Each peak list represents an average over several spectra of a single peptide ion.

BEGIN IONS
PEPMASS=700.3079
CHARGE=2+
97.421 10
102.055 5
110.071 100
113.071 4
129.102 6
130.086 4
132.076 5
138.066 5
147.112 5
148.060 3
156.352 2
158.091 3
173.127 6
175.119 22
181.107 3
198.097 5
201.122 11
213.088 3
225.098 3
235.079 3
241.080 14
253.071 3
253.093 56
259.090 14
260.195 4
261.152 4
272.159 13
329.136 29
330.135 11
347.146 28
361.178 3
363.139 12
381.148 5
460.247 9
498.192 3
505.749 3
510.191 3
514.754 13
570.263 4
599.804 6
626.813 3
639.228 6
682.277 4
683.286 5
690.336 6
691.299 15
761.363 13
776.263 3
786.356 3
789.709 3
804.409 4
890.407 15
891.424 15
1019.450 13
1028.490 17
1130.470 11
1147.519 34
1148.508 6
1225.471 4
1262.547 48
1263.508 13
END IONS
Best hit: HDQEEATEVADR
Chance of being right: 0.99
Mods: none | Molecular formula: C55H86N18O25 | Theoretical neutral mass: 1398.6012 Da | Matched intensity: 64% | Cleavages seen: 9 of 11 | Protein match: Sulfate/thiosulfate import ATP-binding protein CysA (cysA, P16676) | Residues: 195-206 | Taxon: Escherichia coli | Order not fixed by the main ion series: T7-E8, A10-D11
Ion assignments: 102.055 (immonium E), 110.071 (immonium H), 158.091 (y1-NH3), 175.119 (y1), 225.098 (a2), 235.079 (b2-H2O), 241.080 (int EE-H2O), 253.093 (b2), 259.090 (int EE), 361.178 (y3), 363.139 (b3-H2O), 381.148 (b3), 460.247 (y4), 510.191 (b4), 639.228 (b5), 690.336 (y6), 691.299 (precursor-H2O++), 761.363 (y7), 890.407 (y8), 891.424 (y8 iso1), 1019.450 (y9), 1130.470 (y10-NH3), 1147.519 (y10), 1148.508 (y10 iso1), 1225.471 (b11), 1262.547 (y11)

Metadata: Sample source (organism): Escherichia coli. Peptide fragmentation: HCD.